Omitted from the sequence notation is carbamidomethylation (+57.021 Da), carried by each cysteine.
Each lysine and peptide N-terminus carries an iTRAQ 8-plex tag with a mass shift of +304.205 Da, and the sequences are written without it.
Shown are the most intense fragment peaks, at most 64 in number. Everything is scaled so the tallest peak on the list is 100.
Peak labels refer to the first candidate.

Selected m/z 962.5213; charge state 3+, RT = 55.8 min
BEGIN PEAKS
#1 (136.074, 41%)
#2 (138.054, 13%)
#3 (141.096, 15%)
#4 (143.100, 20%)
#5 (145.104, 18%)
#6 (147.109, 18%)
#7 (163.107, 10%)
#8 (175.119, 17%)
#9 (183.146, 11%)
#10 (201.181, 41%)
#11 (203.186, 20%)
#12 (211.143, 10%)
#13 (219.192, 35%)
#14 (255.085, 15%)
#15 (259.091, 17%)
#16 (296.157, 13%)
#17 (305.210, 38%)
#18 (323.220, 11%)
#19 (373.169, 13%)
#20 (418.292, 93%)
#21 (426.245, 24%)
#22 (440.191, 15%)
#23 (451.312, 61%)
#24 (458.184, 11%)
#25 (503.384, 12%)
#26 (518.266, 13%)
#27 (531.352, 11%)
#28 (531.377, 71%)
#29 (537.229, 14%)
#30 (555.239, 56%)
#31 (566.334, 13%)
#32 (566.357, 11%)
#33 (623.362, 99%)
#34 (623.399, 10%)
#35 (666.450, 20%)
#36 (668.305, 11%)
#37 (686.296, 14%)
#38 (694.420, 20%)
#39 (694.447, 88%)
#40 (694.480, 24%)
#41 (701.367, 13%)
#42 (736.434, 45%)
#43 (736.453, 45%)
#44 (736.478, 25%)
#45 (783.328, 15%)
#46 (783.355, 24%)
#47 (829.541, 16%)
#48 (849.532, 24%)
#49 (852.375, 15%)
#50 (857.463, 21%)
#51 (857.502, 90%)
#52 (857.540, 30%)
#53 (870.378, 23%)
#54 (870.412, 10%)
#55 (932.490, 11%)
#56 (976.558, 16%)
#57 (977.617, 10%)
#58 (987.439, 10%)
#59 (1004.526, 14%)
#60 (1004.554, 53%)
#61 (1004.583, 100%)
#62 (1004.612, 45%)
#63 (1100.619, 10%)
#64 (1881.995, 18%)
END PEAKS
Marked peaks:
m/z 451.312: y1
m/z 566.334: y2
m/z 623.362: y3
m/z 736.453: y4
m/z 849.532: y5
m/z 1881.995: y15
m/z 418.292: b1
m/z 531.377: b2
m/z 694.447: b3
m/z 857.502: b4
m/z 1004.583: b5
m/z 932.490: y15-H2O(2+)
m/z 503.384: a2
m/z 666.450: a3
m/z 296.157: int. PPT
m/z 373.169: int. SGDL
m/z 458.184: int. PTSGD
m/z 555.239: int. PPTSGD
m/z 136.074: Y immonium
m/z 305.210: tag ion
Rank 1: LLYYFPPTSGDLDSYIIGDK
Chance of being right: 99%
Alternatives: none
Modified residues: only the fixed ones
Molecular formula: C122[13C]14H205N27[15N]2O39
Precursor mass error: +2.1 ppm
Neutral mass: 2884.542 Da
Residues whose order the peaks leave open: P6-Y15

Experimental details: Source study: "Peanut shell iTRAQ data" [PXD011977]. Source species: Arachis hypogaea. Sample conditions: run type: fraction series; material: shell; extract: high-pH reversed-phase peptide fraction; itraq channels: mixed treatment conditions. The peptides come from proteins digested with trypsin. For these measurements the instrument was TripleTOF 5600.